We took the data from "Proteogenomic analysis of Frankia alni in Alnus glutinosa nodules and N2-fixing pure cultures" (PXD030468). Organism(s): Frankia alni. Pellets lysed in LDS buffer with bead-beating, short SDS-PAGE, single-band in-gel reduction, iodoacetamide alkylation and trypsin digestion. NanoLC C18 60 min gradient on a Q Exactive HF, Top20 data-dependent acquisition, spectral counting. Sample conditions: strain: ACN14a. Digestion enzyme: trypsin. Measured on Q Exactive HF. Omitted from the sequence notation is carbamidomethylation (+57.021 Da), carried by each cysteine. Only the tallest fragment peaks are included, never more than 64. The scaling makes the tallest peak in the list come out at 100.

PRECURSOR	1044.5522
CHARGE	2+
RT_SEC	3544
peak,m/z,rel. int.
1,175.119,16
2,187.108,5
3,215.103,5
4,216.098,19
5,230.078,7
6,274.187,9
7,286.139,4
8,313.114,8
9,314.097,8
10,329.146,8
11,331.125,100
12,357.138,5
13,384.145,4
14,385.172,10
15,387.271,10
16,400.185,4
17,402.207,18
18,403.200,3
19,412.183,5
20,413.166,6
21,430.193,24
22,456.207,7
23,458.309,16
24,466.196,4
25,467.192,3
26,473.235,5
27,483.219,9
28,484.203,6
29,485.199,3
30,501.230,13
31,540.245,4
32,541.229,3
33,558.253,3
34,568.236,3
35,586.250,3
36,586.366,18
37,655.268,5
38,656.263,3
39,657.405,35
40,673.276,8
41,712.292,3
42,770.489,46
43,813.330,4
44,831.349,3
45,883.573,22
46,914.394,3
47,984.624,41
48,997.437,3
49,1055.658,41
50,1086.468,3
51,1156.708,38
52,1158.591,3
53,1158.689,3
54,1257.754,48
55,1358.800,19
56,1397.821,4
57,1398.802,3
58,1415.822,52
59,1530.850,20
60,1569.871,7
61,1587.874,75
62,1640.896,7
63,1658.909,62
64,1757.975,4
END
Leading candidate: TNDVAGDGTTTATILAQALVR
Chance of being right: 99%
Also possible: nothing close
Elemental formula: C87H150N26O33; Error: +1.9 ppm; Matched intensity: 92%; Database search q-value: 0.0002; Residues whose order the peaks leave open: T1-N2
Fragment ions: 175.119 -> y1 | 187.108 -> int(DV-CO) | 215.103 -> int(DV) | 216.098 -> b2 | 230.078 -> int(ND) | 274.187 -> y2 | 286.139 -> int(DVA) | 313.114 -> b3-H2O | 314.097 -> b3-NH3 | 329.146 -> int(NDV) | 331.125 -> b3 | 387.271 -> y3 | 400.185 -> int(NDVA) | 412.183 -> b4-H2O | 413.166 -> b4-NH3 | 430.193 -> b4 | 458.309 -> y4 | 473.235 -> a5 | 483.219 -> b5-H2O | 484.203 -> b5-NH3 | 501.230 -> b5 | 540.245 -> b6-H2O | 541.229 -> b6-NH3 | 558.253 -> b6 | 586.366 -> y5 | 655.268 -> b7-H2O | 657.405 -> y6 | 673.276 -> b7 | 712.292 -> b8-H2O | 770.489 -> y7 | 831.349 -> b9 | 883.573 -> y8 | 914.394 -> b10-H2O | 984.624 -> y9 | 1055.658 -> y10 | 1086.468 -> b12-H2O | 1156.708 -> y11 | 1257.754 -> y12 | 1358.800 -> y13 | 1397.821 -> y14-H2O | 1398.802 -> y14-NH3 | 1415.822 -> y14 | 1530.850 -> y15 | 1569.871 -> y16-H2O | 1587.874 -> y16 | 1640.896 -> y17-H2O | 1658.909 -> y17 | 1757.975 -> y18